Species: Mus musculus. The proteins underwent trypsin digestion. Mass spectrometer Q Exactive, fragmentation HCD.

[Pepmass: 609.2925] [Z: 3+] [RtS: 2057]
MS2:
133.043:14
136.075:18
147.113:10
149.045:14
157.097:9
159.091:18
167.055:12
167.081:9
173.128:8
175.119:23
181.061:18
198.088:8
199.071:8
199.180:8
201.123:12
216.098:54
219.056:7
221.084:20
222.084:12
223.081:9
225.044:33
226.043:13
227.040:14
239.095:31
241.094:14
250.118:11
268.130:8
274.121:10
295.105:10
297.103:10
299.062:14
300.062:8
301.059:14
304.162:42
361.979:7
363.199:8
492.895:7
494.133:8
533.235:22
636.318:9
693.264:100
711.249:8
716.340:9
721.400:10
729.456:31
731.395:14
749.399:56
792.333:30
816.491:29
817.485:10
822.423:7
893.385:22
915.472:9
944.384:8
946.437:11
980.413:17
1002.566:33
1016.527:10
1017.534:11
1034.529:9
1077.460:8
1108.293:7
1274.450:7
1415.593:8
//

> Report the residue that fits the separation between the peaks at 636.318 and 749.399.
Gap: 113.081 | Match: leucine or isoleucine (L/I) | Residue mass: 113.084

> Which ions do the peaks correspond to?
y1 at 175.119, y2 at 304.162, y4 at 533.235, y5 at 693.264, y6 at 792.333, y7 at 893.385, y8 at 980.413, y9 at 1077.460, b5 at 636.318, b6 at 749.399, b9 at 1034.529, b6-H2O at 731.395, b8-H2O at 915.472, b9-H2O at 1016.527, a6 at 721.400, imm(C(cam)) at 133.043, imm(W) at 159.091, b9-H2O isotope at 1017.534

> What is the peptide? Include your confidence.
KFWSSLPSTVC(+57.02)NDER (99%)

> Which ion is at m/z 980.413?
The signal at m/z 980.413 is annotated y8: the last 8 residues (STVCNDER), charge 1+.

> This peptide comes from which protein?
Glypican-4 (Gpc4, P51655), residues 398 to 412.